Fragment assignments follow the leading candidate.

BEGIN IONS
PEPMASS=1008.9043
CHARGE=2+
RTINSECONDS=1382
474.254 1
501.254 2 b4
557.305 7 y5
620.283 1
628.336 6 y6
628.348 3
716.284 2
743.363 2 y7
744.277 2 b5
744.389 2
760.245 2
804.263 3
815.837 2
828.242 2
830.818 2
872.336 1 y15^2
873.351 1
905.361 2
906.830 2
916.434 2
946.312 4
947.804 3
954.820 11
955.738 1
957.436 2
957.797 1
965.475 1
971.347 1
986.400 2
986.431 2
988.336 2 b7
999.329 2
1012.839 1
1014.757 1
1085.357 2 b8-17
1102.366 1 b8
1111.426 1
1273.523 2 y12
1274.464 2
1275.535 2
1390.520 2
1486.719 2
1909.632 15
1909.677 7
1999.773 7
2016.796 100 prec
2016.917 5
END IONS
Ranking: {"WSNIY[Phospho]EDNGDDAPQNAK": "90%"}
Calculated mass: 2015.7898 Da
Explained intensity: 55%
Backbone bonds with an ion: 8 of 16
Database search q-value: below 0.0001
From protein: UPF0690 protein C1orf52 (C1orf52, Q8N6N3)
Protein positions: 128-144
Observed mass: 2015.794 Da
Stretches of unproven order: W1-S2, N3-I4, E6-D7, G9-D10, P13-K17

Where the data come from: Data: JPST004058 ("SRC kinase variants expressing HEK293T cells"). The sample was sourced from Homo sapiens. The sample was digested using trypsin.